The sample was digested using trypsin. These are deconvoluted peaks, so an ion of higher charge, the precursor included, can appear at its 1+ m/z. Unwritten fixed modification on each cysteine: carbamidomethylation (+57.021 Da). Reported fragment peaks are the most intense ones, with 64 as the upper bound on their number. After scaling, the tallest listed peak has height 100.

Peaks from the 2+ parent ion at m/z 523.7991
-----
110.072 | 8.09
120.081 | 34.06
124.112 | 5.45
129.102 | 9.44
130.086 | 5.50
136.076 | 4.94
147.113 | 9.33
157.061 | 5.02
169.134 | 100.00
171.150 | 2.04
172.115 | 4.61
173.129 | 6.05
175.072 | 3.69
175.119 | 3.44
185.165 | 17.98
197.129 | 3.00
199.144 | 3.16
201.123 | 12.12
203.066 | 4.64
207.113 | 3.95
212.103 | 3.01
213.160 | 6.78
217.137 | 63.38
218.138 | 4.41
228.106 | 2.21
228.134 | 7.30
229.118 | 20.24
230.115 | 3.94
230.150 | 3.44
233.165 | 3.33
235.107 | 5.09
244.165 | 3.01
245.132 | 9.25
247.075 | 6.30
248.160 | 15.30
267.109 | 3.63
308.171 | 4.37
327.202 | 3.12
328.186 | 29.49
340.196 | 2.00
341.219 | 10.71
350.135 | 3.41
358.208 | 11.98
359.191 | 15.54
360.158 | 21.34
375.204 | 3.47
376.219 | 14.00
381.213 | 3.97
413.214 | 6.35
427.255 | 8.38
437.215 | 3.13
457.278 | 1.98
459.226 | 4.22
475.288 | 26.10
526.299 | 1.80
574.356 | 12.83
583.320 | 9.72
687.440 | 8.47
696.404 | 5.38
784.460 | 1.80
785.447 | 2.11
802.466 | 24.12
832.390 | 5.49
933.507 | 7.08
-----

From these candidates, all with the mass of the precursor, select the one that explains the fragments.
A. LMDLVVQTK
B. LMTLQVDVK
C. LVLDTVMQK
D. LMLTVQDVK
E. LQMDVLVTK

A, i.e. LMDLVVQTK. Matches among the b and y ions: 10 for A, 4 for B, 3 for C, 4 for D and 3 for E.

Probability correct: 0.99
Fragment assignments: 129.102 y1-H2O, 130.086 y1-NH3, 147.113 y1, 217.137 a2, 218.138 a2 13C, 230.150 y2-H2O, 245.132 b2, 248.160 y2, 327.202 VVQ internal, 328.186 DLV internal, 358.208 y3-H2O, 359.191 y3-NH3, 360.158 b3, 376.219 y3, 427.255 DLVV internal, 457.278 y4-H2O, 459.226 MDLV internal, 475.288 y4, 574.356 y5, 687.440 y6, 784.460 y7-H2O, 785.447 y7-NH3, 802.466 y7, 933.507 y8